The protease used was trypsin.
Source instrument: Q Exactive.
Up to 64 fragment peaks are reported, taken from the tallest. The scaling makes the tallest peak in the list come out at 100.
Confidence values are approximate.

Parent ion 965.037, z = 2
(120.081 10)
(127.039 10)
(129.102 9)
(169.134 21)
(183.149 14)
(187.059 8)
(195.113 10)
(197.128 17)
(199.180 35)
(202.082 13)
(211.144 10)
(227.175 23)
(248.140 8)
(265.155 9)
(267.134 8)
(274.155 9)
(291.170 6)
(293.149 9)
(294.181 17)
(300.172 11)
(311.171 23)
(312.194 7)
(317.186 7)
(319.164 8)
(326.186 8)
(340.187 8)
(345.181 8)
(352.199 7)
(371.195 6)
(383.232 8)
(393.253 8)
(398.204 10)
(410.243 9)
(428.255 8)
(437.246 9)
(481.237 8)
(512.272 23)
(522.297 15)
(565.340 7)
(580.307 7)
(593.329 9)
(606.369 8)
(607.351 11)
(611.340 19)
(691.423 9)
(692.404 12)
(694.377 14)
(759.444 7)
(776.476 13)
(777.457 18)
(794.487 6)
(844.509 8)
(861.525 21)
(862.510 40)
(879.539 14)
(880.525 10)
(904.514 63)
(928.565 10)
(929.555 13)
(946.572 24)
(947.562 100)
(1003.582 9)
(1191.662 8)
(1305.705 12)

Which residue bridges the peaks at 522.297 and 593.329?
Between the peaks lies a gap of 71.032, matching alanine (A), for which the residue mass is 71.037.

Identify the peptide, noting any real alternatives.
{"IISNPVNSTVPITAEVFK": "99%"}

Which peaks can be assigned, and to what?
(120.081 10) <imm F>
(127.039 10) <unknown>
(129.102 9) <y1-H2O>
(169.134 21) <unknown>
(183.149 14) <unknown>
(187.059 8) <unknown>
(195.113 10) <unknown>
(197.128 17) <unknown>
(199.180 35) <a2>
(202.082 13) <unknown>
(211.144 10) <unknown>
(227.175 23) <b2>
(248.140 8) <unknown>
(265.155 9) <unknown>
(267.134 8) <unknown>
(274.155 9) <unknown>
(291.170 6) <unknown>
(293.149 9) <unknown>
(294.181 17) <y2>
(300.172 11) <unknown>
(311.171 23) <int. NPV>
(312.194 7) <int. PIT>
(317.186 7) <unknown>
(319.164 8) <unknown>
(326.186 8) <unknown>
(340.187 8) <unknown>
(345.181 8) <unknown>
(352.199 7) <unknown>
(371.195 6) <unknown>
(383.232 8) <int. PITA>
(393.253 8) <y3>
(398.204 10) <int. SNPV>
(410.243 9) <b4-H2O>
(428.255 8) <b4>
(437.246 9) <unknown>
(481.237 8) <unknown>
(512.272 23) <int. PITAE>
(522.297 15) <y4>
(565.340 7) <unknown>
(580.307 7) <unknown>
(593.329 9) <y5>
(606.369 8) <unknown>
(607.351 11) <b6-NH3>
(611.340 19) <int. PITAEV>
(691.423 9) <unknown>
(692.404 12) <unknown>
(694.377 14) <y6>
(759.444 7) <unknown>
(776.476 13) <unknown>
(777.457 18) <unknown>
(794.487 6) <unknown>
(844.509 8) <unknown>
(861.525 21) <unknown>
(862.510 40) <unknown>
(879.539 14) <unknown>
(880.525 10) <unknown>
(904.514 63) <y8>
(928.565 10) <unknown>
(929.555 13) <unknown>
(946.572 24) <unknown>
(947.562 100) <unknown>
(1003.582 9) <y9>
(1191.662 8) <y11>
(1305.705 12) <y12>